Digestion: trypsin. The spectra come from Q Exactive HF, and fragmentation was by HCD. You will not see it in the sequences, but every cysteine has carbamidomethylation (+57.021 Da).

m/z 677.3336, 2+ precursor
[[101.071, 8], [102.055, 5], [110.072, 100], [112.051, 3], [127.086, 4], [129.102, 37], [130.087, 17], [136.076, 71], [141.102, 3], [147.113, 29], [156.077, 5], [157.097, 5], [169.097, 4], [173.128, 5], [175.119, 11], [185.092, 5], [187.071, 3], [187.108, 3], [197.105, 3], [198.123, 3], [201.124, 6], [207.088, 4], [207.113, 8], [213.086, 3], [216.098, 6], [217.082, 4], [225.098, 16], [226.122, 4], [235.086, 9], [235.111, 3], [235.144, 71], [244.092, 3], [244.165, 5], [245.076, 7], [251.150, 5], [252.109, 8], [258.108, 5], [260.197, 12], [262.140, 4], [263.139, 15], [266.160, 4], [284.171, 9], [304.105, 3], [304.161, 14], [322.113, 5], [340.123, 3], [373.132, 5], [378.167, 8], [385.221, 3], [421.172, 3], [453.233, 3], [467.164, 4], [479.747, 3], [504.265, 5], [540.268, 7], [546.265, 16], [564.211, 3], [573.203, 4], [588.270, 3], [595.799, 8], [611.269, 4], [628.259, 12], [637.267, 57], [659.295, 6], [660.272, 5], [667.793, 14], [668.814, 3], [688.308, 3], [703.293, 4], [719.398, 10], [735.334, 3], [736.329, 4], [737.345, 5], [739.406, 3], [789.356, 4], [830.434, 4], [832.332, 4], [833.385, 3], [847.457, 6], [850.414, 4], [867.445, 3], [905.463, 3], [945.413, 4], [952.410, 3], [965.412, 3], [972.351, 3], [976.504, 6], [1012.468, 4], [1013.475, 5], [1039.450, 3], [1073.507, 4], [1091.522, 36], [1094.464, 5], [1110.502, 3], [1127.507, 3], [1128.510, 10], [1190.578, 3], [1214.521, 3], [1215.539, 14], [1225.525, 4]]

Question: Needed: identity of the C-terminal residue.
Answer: Residue: lysine (K).

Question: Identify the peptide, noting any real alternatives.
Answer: YVDEQSKN[+0.9840]ELK
Match confidence: 90%
Also possible: none

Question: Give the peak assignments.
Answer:
136.076	Imm-Y
235.144	a2
129.102	y1-H2O
1091.522	y9
147.113	y1
130.087	y1-NH3
546.265	y9++
263.139	b2
260.197	y2
719.398	y6
595.799	y10++
101.071	Imm-Q
378.167	b3
847.457	y7
504.265	y4
1094.464	b9
102.055	Imm-E
1073.507	y9-H2O
479.747	y8-H2O++
668.814	parent-NH3++